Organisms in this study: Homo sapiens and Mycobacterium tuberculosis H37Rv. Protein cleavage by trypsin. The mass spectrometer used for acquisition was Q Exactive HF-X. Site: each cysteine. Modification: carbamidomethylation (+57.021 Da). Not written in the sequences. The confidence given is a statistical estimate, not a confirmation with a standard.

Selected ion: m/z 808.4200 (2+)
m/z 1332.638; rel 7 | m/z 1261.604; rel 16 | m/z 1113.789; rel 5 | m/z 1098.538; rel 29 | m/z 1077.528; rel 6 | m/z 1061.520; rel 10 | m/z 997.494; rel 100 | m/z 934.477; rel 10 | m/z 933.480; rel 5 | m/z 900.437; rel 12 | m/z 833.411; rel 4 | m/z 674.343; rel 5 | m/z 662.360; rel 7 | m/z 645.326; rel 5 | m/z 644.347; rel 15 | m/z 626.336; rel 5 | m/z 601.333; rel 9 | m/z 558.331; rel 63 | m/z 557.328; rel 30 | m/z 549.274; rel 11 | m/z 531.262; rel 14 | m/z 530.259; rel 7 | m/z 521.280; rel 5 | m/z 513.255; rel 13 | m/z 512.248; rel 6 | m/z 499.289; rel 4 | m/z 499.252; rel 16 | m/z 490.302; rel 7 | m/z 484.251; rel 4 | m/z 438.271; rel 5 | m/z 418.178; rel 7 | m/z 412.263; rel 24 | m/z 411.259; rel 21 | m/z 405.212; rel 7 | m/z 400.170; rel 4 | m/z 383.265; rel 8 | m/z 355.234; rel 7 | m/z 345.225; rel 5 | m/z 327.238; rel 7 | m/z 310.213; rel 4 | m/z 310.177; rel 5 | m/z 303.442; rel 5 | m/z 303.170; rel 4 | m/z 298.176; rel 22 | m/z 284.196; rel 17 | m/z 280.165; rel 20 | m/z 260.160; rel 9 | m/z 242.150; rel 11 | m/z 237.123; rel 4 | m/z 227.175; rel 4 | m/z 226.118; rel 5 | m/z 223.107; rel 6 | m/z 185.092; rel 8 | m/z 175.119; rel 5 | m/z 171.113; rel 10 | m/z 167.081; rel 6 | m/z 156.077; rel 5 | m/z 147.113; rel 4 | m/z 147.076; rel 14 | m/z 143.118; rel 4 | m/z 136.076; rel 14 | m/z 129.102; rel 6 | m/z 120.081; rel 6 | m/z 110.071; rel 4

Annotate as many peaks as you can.
* 136.076 = imm Y
* 143.118 = a2
* 171.113 = b2
* 175.119 = y1
* 242.150 = int GLA
* 284.196 = b3
* 327.238 = a4
* 345.225 = y3
* 355.234 = b4
* 405.212 = int GLAY
* 499.252 = y9^2
* 601.333 = b6-H2O
* 674.343 = y6
* 900.437 = y8
* 997.494 = y9
* 1098.538 = y10
* 1261.604 = y11
* 1332.638 = y12

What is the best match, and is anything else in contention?
LGLAYTPPEAEEGLR
Confidence: high, 99%

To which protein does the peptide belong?
Probable membrane protein (Rv2799, I6XFB7, Mycobacterium tuberculosis), residues 93 to 107.

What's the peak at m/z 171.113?
m/z 171.113: b2, the first 2 residues (LG), charge 1+.